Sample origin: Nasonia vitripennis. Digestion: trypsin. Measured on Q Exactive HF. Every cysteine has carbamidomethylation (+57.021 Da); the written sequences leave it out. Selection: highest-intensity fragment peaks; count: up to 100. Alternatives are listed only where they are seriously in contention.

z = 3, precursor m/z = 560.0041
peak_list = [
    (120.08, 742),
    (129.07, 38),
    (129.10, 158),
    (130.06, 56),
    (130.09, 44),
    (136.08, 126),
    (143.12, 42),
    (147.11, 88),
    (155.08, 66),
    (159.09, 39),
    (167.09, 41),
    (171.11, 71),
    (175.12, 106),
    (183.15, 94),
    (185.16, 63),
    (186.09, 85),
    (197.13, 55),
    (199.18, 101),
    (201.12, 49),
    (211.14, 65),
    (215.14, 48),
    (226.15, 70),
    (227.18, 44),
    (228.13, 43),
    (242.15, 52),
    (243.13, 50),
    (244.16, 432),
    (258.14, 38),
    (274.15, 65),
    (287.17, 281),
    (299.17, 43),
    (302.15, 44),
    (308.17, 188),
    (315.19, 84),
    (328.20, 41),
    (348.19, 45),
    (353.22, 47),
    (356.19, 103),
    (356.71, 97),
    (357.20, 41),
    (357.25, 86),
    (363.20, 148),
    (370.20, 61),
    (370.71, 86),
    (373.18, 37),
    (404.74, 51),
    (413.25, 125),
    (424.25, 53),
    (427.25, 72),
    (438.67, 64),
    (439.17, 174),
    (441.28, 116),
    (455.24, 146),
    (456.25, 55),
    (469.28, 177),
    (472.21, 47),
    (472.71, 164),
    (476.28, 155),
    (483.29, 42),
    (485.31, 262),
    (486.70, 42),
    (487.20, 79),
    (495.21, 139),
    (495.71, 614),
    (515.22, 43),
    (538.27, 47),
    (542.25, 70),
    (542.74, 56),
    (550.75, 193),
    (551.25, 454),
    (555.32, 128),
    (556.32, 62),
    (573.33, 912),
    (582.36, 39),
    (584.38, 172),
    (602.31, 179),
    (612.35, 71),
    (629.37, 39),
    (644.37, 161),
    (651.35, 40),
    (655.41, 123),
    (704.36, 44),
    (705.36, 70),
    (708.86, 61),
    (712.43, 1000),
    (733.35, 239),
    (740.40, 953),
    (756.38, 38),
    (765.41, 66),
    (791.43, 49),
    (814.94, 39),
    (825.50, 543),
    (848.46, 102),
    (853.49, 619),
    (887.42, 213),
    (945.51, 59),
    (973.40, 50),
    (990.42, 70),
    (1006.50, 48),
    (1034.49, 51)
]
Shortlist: {"ADRLVGQILGAVGALPK": "very strong, 99%"}
Modifications: none; Elemental formula: C75H132N22O21; Mass error: -1.9 ppm; Bonds covered: 11 of 16; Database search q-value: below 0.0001; Organism: Nasonia vitripennis; Precursor neutral mass: 1676.990 Da
What each peak is: 129.10 = y1-H2O, 130.09 = y1-NH3, 147.11 = y1, 226.15 = y2-H2O, 228.13 = internal GAV, 242.15 = internal LGA, 244.16 = y2, 299.17 = internal GQI, 357.25 = y3, 370.71 = b7++, 427.25 = b8++, 485.31 = y5, 555.32 = b5, 584.38 = y6, 612.35 = b6, 655.41 = y7, 712.43 = y8, 740.40 = b7, 853.49 = b8